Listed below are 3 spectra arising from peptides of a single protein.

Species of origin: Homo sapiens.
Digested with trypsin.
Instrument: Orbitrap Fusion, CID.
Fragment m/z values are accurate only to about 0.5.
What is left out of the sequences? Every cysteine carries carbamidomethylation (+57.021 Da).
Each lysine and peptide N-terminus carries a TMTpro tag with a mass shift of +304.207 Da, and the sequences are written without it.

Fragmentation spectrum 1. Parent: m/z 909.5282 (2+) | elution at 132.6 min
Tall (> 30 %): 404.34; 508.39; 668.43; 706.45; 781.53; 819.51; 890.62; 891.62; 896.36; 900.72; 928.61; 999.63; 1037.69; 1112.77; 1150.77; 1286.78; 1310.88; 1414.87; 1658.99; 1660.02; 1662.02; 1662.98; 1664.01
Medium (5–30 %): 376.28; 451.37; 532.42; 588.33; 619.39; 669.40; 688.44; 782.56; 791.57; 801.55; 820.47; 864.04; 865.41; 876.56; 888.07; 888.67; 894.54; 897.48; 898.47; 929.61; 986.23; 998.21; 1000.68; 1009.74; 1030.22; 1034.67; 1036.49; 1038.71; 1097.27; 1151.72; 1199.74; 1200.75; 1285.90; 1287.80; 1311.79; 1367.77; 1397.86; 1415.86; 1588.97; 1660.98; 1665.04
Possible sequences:
1. VQSSIAFLCGK (prob. 0.99)
Peaks accounted for: y(6) = 999.63 | b(7) = 1037.69 | b(6) = 890.62 | y(3) = 668.43 | y(5) = 928.61 | y(4) = 781.53 | b(5) = 819.51 | b(8) = 1150.77 | y(10) = 1414.87 | precursor-H2O^2 = 900.72 | y(9) = 1286.78 | b(1) = 404.34 | y(2) = 508.39 | b(9) = 1310.88 | b(6) M+1 = 891.62 | b(4) = 706.45 | y(7) = 1112.77 | y(6) M+1 = 1000.68 | b(2) = 532.42 | b(5)-H2O = 801.55 | y(8) = 1199.74 | y(10) M+1 = 1415.86 | b(3) = 619.39 | y(5) M+1 = 929.61 | b(7) M+1 = 1038.71 | b(8) M+1 = 1151.72 | y(1) = 451.37 | y(3) M+1 = 669.40 | a(5) = 791.57 | y(9) M+1 = 1287.80 | a(1) = 376.28 | b(9) M+1 = 1311.79 | b(4)-H2O = 688.44 | y(4) M+1 = 782.56 | b(10) = 1367.77 | y(8) M+1 = 1200.75 | y(10)-NH3 = 1397.86 | b(5) M+1 = 820.47

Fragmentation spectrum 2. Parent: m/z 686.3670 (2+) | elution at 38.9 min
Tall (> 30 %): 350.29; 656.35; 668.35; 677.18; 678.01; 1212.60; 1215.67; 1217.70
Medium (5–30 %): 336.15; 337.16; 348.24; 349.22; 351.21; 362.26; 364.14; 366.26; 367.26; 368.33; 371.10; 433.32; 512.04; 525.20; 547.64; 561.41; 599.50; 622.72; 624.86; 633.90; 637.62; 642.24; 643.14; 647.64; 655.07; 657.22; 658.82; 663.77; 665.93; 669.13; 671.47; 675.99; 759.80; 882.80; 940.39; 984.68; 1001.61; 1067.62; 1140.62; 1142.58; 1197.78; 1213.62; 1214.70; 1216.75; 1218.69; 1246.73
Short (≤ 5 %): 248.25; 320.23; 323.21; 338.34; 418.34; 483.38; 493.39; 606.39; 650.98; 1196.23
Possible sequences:
1. GAGAESSHPVR (prob. 0.95)
Peaks accounted for: precursor-H2O^2 = 677.18 | b(8) = 1001.61 | b(10)^2 = 599.50 | b(4) = 561.41 | y(3) = 371.10 | b(10) = 1197.78 | b(2) = 433.32 | b(1) = 362.26

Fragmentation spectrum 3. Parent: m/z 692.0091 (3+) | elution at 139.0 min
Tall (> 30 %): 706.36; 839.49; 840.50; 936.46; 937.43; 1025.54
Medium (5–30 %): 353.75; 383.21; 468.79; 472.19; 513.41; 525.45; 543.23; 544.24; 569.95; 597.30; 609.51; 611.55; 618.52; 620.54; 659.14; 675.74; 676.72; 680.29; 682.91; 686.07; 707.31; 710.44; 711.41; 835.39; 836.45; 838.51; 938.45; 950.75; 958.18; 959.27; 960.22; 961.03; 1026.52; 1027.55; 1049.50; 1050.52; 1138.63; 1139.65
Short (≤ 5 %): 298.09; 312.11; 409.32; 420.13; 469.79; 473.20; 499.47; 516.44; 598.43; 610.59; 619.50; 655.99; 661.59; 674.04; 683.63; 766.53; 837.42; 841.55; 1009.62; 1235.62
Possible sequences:
1. YEIEWITEYACHR (prob. 0.99)
Peaks accounted for: b(4) = 839.49 | y(7) = 936.46 | b(5) = 1025.54 | y(5) = 706.36 | y(7) M+1 = 937.43 | b(4) M+1 = 840.50 | y(4) = 543.23 | b(5)^2 = 513.41 | y(6) = 835.39 | y(7)^2 = 468.79 | b(7)-H2O^2 = 611.55 | b(7)^2 = 620.54 | b(5) M+1 = 1026.52 | b(3) = 710.44 | y(3) = 472.19 | b(6)^2 = 569.95 | y(9)^2 = 618.52 | b(2) = 597.30 | b(6) = 1138.63 | y(5) M+1 = 707.31 | y(8) = 1049.50 | y(6) M+1 = 836.45 | y(8)^2 = 525.45 | b(12)^2 = 950.75 | y(4) M+1 = 544.24 | y(5)^2 = 353.75 | b(6) M+1 = 1139.65 | y(8) M+1 = 1050.52 | b(3) M+1 = 711.41 | y(10)^2 = 682.91 | y(2) = 312.11 | b(9)^2 = 766.53 | y(9) = 1235.62 | y(3) M+1 = 473.20 | b(2) M+1 = 598.43

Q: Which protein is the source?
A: Cation-independent mannose-6-phosphate receptor (IGF2R, P11717).